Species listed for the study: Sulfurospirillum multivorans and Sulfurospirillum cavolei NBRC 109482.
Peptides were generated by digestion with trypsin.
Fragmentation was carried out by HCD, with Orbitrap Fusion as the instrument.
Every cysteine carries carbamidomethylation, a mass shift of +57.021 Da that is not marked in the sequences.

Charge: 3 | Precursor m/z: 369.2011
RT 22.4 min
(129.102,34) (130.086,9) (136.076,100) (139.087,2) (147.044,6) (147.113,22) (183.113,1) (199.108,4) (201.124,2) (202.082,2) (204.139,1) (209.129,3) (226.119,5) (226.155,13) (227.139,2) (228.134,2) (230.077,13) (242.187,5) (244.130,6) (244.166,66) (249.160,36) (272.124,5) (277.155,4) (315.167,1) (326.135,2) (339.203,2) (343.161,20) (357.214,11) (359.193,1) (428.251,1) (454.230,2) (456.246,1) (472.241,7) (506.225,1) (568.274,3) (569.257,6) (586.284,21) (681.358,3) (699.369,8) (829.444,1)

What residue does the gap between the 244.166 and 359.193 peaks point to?
The match is aspartate (D): gap 115.027, residue mass 115.027.

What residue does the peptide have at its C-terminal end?
K, that is, lysine.

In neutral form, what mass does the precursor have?
1104.581 Da, i.e. (m/z − 1.00728) × 3.

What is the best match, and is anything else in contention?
{"YINDLKDPK": "99%"}

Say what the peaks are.
129.102 -> y1-H2O, 130.086 -> y1-NH3, 136.076 -> immonium Y, 147.113 -> y1, 202.082 -> int. ND-CO, 226.155 -> y2-H2O, 227.139 -> y2-NH3, 228.134 -> int. IN, 230.077 -> int. ND, 242.187 -> int. LK, 244.130 -> int. KD, 244.166 -> y2, 249.160 -> a2, 277.155 -> b2, 343.161 -> int. IND, 357.214 -> int. DLK, 359.193 -> y3, 456.246 -> int. INDL, 472.241 -> int. DLKD, 506.225 -> b4, 829.444 -> y7

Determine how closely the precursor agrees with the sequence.
Taking 369.2011 as the calculated m/z, the error equals 0.0 ppm.